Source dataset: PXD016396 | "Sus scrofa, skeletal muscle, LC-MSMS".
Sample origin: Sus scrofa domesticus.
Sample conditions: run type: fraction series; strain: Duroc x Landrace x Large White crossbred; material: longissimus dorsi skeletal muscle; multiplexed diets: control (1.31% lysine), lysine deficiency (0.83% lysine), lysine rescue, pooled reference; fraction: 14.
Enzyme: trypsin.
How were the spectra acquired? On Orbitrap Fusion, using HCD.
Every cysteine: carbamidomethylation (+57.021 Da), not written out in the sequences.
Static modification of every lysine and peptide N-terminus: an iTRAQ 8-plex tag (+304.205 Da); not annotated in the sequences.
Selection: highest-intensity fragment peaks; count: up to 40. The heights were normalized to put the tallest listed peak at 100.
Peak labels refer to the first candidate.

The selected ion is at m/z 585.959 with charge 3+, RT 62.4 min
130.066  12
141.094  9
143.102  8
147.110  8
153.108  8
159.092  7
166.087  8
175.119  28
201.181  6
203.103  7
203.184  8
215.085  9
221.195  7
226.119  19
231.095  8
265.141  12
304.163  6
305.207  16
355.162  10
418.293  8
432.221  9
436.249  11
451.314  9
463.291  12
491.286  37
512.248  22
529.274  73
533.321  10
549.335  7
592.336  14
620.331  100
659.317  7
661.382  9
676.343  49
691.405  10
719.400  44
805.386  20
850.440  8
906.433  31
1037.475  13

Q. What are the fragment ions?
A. 159.092 -> immonium W, 175.119 -> y1, 226.119 -> internal PQ, 265.141 -> y4²⁺, 304.163 -> y2, 355.162 -> internal PQE, 432.221 -> y3, 512.248 -> y4-NH3, 529.274 -> y4, 592.336 -> a2, 620.331 -> b2, 659.317 -> y5-NH3, 676.343 -> y5, 691.405 -> a3, 719.400 -> b3, 805.386 -> y6, 850.440 -> b4, 906.433 -> y7, 1037.475 -> y8

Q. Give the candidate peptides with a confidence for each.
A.
  WEVMTEFPQER [0.99]

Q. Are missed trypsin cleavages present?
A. None.